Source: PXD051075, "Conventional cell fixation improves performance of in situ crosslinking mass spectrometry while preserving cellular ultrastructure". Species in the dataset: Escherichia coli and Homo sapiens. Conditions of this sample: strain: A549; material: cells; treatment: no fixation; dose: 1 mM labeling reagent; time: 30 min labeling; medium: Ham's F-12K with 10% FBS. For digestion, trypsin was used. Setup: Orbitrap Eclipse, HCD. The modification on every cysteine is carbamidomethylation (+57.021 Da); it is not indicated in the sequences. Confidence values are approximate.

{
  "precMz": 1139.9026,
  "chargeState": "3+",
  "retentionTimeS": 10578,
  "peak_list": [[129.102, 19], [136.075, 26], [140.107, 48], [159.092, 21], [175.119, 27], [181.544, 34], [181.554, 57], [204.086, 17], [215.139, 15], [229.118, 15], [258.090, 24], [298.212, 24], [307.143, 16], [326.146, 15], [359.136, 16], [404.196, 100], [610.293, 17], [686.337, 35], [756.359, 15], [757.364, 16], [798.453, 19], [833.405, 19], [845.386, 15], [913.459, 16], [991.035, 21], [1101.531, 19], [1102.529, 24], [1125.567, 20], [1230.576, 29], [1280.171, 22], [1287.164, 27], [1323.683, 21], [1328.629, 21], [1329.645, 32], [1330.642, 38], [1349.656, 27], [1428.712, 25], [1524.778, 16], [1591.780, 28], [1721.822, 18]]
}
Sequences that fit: {"LK[Propionyl]GCSNEPYFGSLTALVCQHSITPLALPCK": "40%", "another sequence or form": "60%"}
Fragment annotation: 307.143 (y2), 404.196 (y3), 798.453 (y7), 1524.778 (y13), 1287.164 (y23^2), 298.212 (b2), 845.386 (b7), 129.102 (y1-H2O), 136.075 (imm. Y)